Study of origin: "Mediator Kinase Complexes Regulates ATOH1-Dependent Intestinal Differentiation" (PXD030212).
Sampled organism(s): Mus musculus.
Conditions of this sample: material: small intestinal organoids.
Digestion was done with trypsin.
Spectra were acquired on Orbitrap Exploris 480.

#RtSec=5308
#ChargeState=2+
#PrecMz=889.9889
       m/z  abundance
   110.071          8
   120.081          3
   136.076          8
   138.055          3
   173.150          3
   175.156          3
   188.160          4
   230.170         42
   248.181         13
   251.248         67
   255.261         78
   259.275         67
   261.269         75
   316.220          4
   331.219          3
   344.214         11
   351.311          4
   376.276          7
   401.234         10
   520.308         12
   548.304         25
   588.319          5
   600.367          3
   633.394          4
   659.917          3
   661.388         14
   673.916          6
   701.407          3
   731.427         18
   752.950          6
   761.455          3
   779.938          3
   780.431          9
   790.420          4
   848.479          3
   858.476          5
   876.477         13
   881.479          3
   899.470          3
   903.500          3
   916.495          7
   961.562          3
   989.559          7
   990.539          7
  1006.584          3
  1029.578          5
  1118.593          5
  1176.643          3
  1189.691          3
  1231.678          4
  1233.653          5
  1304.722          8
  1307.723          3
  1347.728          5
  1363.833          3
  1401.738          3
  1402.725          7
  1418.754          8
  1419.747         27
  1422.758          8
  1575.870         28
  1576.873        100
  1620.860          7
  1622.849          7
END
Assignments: y5 = 790.420; y6 = 903.500; y7 = 990.539; y8 = 1118.593; y9 = 1231.678; b1 = 344.214; b2 = 401.234; b3 = 548.304; b4 = 661.388; b6 = 876.477; b7 = 989.559; b8++ = 673.916; b9++ = 731.427; b10 = 1576.873; y11-NH3 = 1418.754; b6-H2O = 858.476; b10-H2O++ = 779.938; b10-NH3++ = 780.431; a1 = 316.220; a3 = 520.308; a4 = 633.394; a6 = 848.479; a7 = 961.562; p-NH3++ = 881.479; int K[TMT6plex]DD = 588.319; int LK[TMT6plex]DD = 701.407; imm(F) = 120.081; intact tag = 230.170
Top hit: [TMT6plex]-NGFIQSLK[TMT6plex]DDPS (prob. 99%)
Molecular formula: C73[13C]8H129N17[15N]2O25 | Error: +0.9 ppm | Neutral mass: 1777.963 Da